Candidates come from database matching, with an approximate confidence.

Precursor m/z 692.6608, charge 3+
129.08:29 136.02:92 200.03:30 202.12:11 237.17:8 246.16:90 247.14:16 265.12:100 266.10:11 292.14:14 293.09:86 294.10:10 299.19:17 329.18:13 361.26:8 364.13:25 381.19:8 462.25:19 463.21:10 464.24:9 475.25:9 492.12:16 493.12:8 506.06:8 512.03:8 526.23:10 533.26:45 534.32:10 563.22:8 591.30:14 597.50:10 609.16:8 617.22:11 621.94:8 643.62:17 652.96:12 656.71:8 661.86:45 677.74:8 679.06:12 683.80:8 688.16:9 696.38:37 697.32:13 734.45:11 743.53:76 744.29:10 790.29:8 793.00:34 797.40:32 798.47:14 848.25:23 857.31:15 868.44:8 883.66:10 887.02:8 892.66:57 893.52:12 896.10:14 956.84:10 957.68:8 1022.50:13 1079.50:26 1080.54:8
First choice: YEAQVYKDGPGATYATDAR
Assignment confidence: secure, 99%
Formula: C91H134N24O32; Monoisotopic mass: 2074.9596 Da; Precursor mass error: +0.5 ppm; Bonds covered: 15 of 18; Peptide ends: one end was not made by the enzyme; Order not shown by the fragments: K7-D8, P10-G11, A18-R19
Assigned peaks: y2 (246.16), y3 (361.26), y4 (462.25), y5 (533.26), y6 (696.38), y7 (797.40), y8 (868.44), y10 (1022.50), y10^2 (512.03), y11 (1079.50), y13^2 (661.86), y14^2 (743.53), y15^2 (793.00), y17^2 (892.66), y18^2 (956.84), b2 (293.09), b3 (364.13), b4 (492.12), b5 (591.30), y13-H2O^2 (652.96), y14-H2O^2 (734.45), b4-NH3 (475.25), a2 (265.12), imm. Y (136.02), y5 iso1 (534.32), y6 iso1 (697.32), y7 iso1 (798.47), y11 iso1 (1080.54)

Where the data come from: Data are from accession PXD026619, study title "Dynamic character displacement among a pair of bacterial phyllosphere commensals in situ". Species listed for the study: Rhizobium sp. Leaf68 and Sphingomonas sp. Leaf257. The peptides result from digestion with trypsin. The instrument was Orbitrap Fusion, and the fragmentation method was HCD. Fragment masses are of low resolution, good to about 0.5 m/z.